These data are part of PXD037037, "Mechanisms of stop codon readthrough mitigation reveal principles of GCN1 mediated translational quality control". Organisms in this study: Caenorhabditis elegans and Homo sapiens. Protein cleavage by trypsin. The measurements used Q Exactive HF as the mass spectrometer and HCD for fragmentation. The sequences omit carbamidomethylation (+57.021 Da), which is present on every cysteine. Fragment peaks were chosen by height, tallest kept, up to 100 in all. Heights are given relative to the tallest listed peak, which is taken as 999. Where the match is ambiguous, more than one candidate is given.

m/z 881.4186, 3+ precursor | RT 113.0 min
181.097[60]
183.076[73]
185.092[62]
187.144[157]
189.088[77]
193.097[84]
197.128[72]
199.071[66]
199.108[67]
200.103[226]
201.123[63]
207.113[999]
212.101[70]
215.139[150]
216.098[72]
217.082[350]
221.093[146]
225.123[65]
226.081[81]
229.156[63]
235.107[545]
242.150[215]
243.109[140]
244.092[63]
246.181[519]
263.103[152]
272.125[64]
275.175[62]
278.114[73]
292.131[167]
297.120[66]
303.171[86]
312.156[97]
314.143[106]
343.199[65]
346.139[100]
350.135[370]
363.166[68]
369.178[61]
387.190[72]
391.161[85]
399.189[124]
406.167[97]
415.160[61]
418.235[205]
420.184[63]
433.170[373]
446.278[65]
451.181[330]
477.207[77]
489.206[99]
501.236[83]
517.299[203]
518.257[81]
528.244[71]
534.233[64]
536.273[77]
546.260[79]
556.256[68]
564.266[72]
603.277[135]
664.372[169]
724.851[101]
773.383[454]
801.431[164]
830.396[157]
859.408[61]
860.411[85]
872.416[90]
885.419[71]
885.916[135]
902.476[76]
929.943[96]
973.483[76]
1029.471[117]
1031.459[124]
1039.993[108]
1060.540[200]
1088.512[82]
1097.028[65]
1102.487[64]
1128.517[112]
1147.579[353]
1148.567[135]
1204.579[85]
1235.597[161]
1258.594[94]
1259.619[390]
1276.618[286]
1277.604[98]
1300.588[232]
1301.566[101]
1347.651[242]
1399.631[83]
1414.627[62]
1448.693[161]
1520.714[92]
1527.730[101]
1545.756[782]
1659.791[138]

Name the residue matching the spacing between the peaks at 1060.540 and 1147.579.
The observed gap, 87.039, agrees with the residue mass of serine (S), 87.032.

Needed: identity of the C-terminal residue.
That is lysine (K).

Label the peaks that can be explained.
246.18 [y2 +VK], 418.24 [y4 +GD], 517.30 [y5 +V], 664.37 [y6 +F], 801.43 [y7 +H], 902.48 [y8 +T], 1060.54 [y10 +GT], 1147.58 [y11 +S], 1276.62 [y12 +E], 1347.65 [y13 +A], 1448.69 [y14 +T], 724.85 [y14(2+)], 1545.76 [y15 +P], 773.38 [y15(2+)], 1659.79 [y16 +N], 830.40 [y16(2+)], 929.94 [y18(2+) +AQ], 1039.99 [y20(2+) +GY], 1204.58 [y23(2+) +DTL], 235.11 [b2 +SF], 350.14 [b3 +D], 451.18 [b4 +T], 564.27 [b5 +L], 229.16 [y2-NH3], 343.20 [y3-H2O], 1258.59 [y12-H2O], 1527.73 [y15-H2O], 885.42 [y17-H2O(2+)], 885.92 [y17-NH3(2+)], 1031.46 [y20-NH3(2+)], 433.17 [b4-H2O], 546.26 [b5-H2O], 603.28 [b6-H2O], 1277.60 [b12-H2O], 207.11 [a2], 536.27 [a5], 181.10 [int(PT-H2O)], 187.14 [int(TL-CO)], 189.09 [int(DT-CO)], 193.10 [int(GY-CO)], 197.13 [int(TL-H2O)], 199.07 [int(DT-H2O)], 199.11 [int(PT)], 200.10 [int(AQ)], 212.10 [int(NP)], 215.14 [int(TL)], 217.08 [int(DT)], 221.09 [int(GY)], 243.11 [int(QN)], 263.10 [int(FD)], 272.13 [int(VGD)], 292.13 [int(GYA)], 314.14 [int(AQN)], 363.17 [int(YAQ)], 387.19 [int(DTLG)], 399.19 [int(PTAE)], 477.21 [int(YAQN)]

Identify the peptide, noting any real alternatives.
SFDTLGYAQNPTAESGTTHFVGDVK, 99%

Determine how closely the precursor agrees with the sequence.
The calculated m/z is 881.4172, so the error is +1.6 ppm.